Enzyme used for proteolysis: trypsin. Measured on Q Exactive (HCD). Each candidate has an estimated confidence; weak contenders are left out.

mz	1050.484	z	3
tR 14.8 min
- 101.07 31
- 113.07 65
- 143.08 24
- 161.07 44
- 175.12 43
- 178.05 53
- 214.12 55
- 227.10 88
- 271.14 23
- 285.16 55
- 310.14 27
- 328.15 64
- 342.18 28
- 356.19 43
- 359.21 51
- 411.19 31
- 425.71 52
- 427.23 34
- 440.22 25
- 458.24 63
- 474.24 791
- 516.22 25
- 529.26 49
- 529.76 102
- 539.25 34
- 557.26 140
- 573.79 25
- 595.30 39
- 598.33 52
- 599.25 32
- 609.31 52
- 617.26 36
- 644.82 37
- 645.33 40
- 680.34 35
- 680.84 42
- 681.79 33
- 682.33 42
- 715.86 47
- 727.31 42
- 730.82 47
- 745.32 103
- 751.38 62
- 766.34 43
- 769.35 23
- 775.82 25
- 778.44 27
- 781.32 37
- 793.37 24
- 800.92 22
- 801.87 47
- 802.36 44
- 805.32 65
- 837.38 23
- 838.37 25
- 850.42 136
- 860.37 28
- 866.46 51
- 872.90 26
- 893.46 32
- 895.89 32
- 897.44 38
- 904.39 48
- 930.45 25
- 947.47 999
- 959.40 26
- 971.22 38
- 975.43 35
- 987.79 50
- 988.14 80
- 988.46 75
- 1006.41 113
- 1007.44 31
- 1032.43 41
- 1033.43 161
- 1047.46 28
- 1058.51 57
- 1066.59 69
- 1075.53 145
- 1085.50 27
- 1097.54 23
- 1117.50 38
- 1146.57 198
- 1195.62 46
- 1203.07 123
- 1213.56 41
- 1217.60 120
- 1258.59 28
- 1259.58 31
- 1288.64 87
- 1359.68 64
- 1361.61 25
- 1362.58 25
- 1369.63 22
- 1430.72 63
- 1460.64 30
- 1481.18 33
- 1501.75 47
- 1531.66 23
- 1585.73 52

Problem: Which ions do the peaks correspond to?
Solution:
y1 +R 175.12
y4 +GPE 458.24
y5 +H 595.30
y6 +S 682.33
y8 +PA 850.42
y8^2+ 425.71
y9 +P 947.47
y9^2+ 474.24
y10 +Q 1075.53
y11 +A 1146.57
y11^2+ 573.79
y12 +A 1217.60
y12^2+ 609.31
y13 +A 1288.64
y13^2+ 644.82
y14 +A 1359.68
y14^2+ 680.34
y15 +A 1430.72
y15^2+ 715.86
y16 +A 1501.75
y16^2+ 751.38
y17^2+ +V 800.92
y19^2+ +GQ 893.46
y24^2+ 1203.07
y29^2+ 1481.18
y29^3+ 987.79
b5 516.22
b6 +T 617.26
b7 +Q 745.32
b10 +PDK 1085.50
b11 +Q 1213.56
b16^2+ 860.37
b17^2+ +A 895.89
y9-NH3 930.45
y10-NH3 1058.51
y10-H2O^2+ 529.26
y10-NH3^2+ 529.76
y25-NH3^2+ 1258.59
b6-H2O 599.25
b7-H2O 727.31
a2 161.07
int(AA) 143.08
int(AAA) 214.12
int(PE) 227.10
int(AAQ) 271.14
int(GQV) 285.16
int(PET-H2O) 310.14
int(PET) 328.15
int(AAAQ) 342.18
int(GQVA) 356.19
int(PETTQ) 557.26
imm. Q 101.07
y13^2+ iso1 645.33
y14^2+ iso1 680.84

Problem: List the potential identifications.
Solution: {"GMPETTQPDKQC[+47.9847]GQVAAAAAAQPPASHGPER": "good"}